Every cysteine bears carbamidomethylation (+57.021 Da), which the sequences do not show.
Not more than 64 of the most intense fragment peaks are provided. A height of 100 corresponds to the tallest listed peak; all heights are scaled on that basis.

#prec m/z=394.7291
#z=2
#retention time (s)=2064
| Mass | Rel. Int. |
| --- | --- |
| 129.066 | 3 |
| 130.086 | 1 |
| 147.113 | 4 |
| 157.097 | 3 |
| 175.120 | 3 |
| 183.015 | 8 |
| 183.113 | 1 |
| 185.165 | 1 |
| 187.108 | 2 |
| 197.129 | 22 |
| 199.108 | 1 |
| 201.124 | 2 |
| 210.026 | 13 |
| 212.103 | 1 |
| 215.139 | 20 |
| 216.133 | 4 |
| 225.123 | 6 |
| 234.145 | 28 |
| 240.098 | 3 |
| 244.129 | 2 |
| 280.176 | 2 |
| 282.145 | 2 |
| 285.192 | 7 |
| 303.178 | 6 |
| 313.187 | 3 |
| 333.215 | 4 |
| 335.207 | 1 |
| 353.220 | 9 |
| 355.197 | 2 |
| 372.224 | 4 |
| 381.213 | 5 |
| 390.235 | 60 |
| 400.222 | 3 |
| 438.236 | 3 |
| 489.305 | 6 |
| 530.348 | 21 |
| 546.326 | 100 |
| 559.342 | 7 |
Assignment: EIGVGVSK
Match probability: 0.99
Alternatives: n/a
Formula: C34H61N9O12
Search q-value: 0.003
Organism: Homo sapiens
Assignments:
- 130.086: y1-NH3+
- 147.113: y1+
- 157.097: int. GV
- 187.108: y4-NH3++
- 215.139: a2+
- 216.133: y2-H2O+
- 225.123: b2-H2O+
- 234.145: y2+
- 244.129: int. GVS
- 282.145: b3-H2O+
- 313.187: int. GVGV
- 333.215: y3+
- 372.224: y4-H2O+
- 381.213: b4-H2O+
- 390.235: y4+
- 438.236: b5-H2O+
- 489.305: y5+
- 546.326: y6+

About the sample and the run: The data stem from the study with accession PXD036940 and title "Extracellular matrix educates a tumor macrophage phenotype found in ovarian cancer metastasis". Biological source: Homo sapiens. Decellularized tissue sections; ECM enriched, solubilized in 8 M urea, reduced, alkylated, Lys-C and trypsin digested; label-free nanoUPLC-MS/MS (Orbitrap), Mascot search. Conditions of this sample: clinical group: ovarian cancer metastasis; extract: ECM enrichment, urea solubilization, trypsin digest. For digestion, trypsin was used. The instrument used was Q Exactive.